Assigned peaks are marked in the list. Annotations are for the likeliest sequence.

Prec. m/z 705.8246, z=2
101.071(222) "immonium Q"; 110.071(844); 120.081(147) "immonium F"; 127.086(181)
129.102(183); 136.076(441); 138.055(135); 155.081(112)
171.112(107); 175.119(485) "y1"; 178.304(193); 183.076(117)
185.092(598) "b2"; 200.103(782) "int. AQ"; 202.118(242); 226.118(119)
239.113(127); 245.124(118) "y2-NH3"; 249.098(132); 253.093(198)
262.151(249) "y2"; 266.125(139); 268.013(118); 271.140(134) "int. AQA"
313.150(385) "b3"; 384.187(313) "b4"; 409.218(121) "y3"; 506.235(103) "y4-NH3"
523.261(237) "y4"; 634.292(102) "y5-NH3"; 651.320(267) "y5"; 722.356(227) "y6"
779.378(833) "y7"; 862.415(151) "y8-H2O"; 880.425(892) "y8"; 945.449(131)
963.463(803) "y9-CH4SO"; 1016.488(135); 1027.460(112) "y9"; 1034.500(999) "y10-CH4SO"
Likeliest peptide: [Acetyl]-AAQAM[Oxidation]TGAQNFSR
Est. probability: 0.99
Modified residues: acetylation on the N-terminus and oxidation on M5; Calculated mass: 1409.6358 Da; Mass error: -0.8 ppm; Explained intensity: 69%; Cleavages seen: 11 of 12; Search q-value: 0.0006; Protein: Oxaloacetate tautomerase FAHD1, mitochondrial (O3P69_014703, A0AAW0U285); Position in protein: 2-14; Species: Scylla paramamosain

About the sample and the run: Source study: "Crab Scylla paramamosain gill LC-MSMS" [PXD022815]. The origin of the sample is Scylla paramamosain. Digest: trypsin. Measured on Orbitrap Fusion Lumos (HCD).